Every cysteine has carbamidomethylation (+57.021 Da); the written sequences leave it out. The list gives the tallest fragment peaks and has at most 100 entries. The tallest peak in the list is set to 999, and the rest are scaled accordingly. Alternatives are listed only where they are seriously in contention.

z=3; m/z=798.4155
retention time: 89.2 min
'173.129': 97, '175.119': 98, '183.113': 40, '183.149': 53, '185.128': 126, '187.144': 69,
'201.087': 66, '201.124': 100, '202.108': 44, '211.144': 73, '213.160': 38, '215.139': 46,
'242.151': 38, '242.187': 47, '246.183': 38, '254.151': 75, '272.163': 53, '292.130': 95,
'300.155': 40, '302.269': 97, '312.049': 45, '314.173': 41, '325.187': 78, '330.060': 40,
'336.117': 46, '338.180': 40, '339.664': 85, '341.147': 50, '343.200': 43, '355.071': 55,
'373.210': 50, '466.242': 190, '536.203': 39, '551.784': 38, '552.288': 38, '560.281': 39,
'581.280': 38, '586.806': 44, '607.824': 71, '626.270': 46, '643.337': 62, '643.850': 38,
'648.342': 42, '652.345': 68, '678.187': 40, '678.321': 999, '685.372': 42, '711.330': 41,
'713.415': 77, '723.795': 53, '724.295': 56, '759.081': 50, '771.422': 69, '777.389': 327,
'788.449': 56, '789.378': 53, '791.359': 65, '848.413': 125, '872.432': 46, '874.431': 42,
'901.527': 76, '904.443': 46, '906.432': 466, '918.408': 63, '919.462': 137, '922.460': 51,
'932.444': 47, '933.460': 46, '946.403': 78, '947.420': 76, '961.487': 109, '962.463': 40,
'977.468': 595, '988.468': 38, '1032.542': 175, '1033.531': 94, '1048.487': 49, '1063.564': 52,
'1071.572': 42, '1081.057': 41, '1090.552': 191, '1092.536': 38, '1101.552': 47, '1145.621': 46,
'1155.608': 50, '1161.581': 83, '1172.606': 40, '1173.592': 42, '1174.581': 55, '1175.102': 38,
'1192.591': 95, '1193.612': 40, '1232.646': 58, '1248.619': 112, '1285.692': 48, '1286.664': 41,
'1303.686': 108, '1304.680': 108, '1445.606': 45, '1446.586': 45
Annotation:
- 175.119: y1
- 338.180: y2
- 466.242: y3
- 678.321: y5
- 339.664: y5^2+
- 906.432: y7
- 977.468: y8
- 1090.552: y9
- 1161.581: y10
- 1248.619: y11
- 242.187: b2
- 648.342: b6
- 777.389: b7
- 848.413: b8
- 961.487: b9
- 1032.542: b10
- 1145.621: b11
- 1232.646: b12
- 1303.686: b13
- 652.345: b13^2+
- 607.824: b12-H2O^2+
- 1285.692: b13-H2O
- 1286.664: b13-NH3
- 643.337: b13-H2O^2+
- 1101.552: b21-NH3^2+
- 173.129: internal-LS-CO
- 183.113: internal-LS-H2O
- 185.128: internal-AL
- 201.087: internal-AE
- 201.124: internal-LS
- 292.130: internal-QY
- 300.155: internal-AEV
- 314.173: internal-EAL
- 336.117: internal-YGD
- 341.147: internal-PDQ
- 343.200: internal-ALSA
- 1304.680: b13 iso1
Best hit: LKYGDAEALALSALAEVPDQYR, secure
Chemical formula: C107H169N27O35; Cleavages seen: 15 of 21; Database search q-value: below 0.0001

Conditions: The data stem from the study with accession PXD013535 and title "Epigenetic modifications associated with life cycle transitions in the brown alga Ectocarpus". Sample from Ectocarpus siliculosus. Sample conditions: strain: Ec32; material: histones from isolated nuclei; extract: acid-extracted histones, SDS-PAGE gel band, protease digest. Enzymatic digestion was performed using trypsin. Instrument = Q Exactive HF-X; fragmentation = HCD.